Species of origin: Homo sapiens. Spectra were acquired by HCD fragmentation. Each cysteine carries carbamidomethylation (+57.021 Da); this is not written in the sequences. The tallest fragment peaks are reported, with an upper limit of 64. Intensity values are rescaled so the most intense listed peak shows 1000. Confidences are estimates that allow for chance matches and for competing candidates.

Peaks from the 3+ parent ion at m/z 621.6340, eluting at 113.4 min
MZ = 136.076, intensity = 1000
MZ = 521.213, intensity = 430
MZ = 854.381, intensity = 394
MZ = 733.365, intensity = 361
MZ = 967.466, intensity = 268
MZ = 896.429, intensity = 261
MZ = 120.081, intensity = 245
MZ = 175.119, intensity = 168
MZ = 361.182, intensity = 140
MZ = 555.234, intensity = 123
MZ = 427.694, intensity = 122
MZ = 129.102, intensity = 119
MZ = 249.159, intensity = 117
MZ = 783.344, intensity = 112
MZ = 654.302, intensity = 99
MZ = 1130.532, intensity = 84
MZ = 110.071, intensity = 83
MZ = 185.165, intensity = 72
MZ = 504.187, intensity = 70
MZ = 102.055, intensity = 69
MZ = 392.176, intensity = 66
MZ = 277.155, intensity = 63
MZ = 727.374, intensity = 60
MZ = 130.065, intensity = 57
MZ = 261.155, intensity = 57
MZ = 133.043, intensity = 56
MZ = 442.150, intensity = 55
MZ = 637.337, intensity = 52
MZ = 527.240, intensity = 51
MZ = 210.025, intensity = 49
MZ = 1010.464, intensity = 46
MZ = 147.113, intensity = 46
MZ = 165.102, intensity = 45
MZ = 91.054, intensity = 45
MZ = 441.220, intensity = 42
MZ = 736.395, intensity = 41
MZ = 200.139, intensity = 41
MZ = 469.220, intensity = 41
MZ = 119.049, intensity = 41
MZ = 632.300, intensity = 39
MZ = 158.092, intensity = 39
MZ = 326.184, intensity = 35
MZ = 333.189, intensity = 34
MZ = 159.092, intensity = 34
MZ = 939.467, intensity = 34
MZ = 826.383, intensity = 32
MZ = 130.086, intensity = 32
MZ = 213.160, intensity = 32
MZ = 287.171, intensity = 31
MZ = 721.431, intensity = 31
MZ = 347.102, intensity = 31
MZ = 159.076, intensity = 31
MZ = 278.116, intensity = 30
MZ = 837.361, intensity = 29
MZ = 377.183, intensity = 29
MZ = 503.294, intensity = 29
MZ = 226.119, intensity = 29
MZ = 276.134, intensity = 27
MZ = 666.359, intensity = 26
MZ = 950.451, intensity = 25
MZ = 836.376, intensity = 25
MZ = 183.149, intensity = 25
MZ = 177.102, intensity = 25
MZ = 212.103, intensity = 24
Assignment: CGSHLVEALYLVCGER
Confidence in the match: 99%
Monoisotopic mass: 1861.8815 Da
Mass error: -0.7 ppm
Share of listed intensity explained: 74%
Bonds covered: 10 of 15
Order taken from the database: C1-H4, L11-V12, G14-E15
Peak annotations: 102.055 imm. E, 110.071 imm. H, 133.043 a1, 136.076 imm. Y, 158.092 y1-NH3, 175.119 y1, 185.165 internal LV-CO, 213.160 internal LV, 249.159 internal LY-CO, 277.155 internal LY, 347.102 internal CGE, 361.182 y3, 392.176 b7++, 427.694 b8++, 442.150 b4, 504.187 y4-NH3, 521.213 y4, 527.240 a5, 555.234 b5, 654.302 b6, 733.365 y6, 783.344 b7, 826.383 a8, 836.376 b8-H2O, 854.381 b8, 896.429 y7, 939.467 a9, 967.466 b9, 1130.532 b10